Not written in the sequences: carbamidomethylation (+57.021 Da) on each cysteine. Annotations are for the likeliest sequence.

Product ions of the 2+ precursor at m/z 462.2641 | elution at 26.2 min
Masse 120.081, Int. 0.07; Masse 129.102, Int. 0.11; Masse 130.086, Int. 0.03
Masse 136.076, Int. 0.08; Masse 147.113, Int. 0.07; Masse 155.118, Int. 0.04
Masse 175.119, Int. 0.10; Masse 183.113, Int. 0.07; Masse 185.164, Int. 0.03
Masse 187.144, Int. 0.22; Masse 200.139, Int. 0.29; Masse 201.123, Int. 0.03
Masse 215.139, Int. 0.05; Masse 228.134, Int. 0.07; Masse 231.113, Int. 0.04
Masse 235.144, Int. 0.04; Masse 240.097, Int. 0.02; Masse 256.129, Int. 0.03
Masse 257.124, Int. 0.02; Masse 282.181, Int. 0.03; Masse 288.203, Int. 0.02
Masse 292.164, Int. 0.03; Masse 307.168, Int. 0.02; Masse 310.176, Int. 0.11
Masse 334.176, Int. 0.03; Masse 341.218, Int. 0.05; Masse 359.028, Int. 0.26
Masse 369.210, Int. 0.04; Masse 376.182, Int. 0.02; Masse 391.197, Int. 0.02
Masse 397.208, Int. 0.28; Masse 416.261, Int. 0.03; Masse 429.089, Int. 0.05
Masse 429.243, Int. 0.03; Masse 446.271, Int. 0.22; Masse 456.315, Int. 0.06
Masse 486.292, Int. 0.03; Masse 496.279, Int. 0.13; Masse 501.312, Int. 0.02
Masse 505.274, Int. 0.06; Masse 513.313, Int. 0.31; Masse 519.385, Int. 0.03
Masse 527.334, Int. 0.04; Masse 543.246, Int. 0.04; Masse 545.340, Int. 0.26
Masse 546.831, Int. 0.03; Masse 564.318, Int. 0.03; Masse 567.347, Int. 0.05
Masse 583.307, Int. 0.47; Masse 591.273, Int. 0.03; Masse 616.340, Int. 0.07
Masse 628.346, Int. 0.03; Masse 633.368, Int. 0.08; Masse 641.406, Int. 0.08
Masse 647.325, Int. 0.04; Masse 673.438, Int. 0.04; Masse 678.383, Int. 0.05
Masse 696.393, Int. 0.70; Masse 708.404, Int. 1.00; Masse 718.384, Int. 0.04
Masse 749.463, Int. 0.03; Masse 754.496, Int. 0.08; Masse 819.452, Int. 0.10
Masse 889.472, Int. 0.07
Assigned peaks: 129.102 -> y1-H2O, 130.086 -> y1-NH3, 136.076 -> imm. Y, 147.113 -> y1, 200.139 -> a2, 228.134 -> b2, 292.164 -> y2-H2O, 310.176 -> y2, 341.218 -> b3, 397.208 -> y3, 496.279 -> y4, 583.307 -> y5, 678.383 -> y6-H2O, 696.393 -> y6
Candidate sequences:
1) NLLSVSYK | high, 99%
Modifications: none
Monoisotopic mass: 922.5124 Da
Error: +1.4 ppm
Explained intensity: 37%
Cleavages seen: 6 of 7
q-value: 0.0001
Taxon: Chlamydomonas reinhardtii
Precursor neutral mass: 922.514 Da

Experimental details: Taxon: Chlamydomonas reinhardtii. Recorded for this sample: material: cells, membrane-enriched pellet; treatment: control (UV-B blocked); time: 16 h; medium: High Salt Medium. Protein cleavage by trypsin. MS/MS acquired on Q Exactive HF.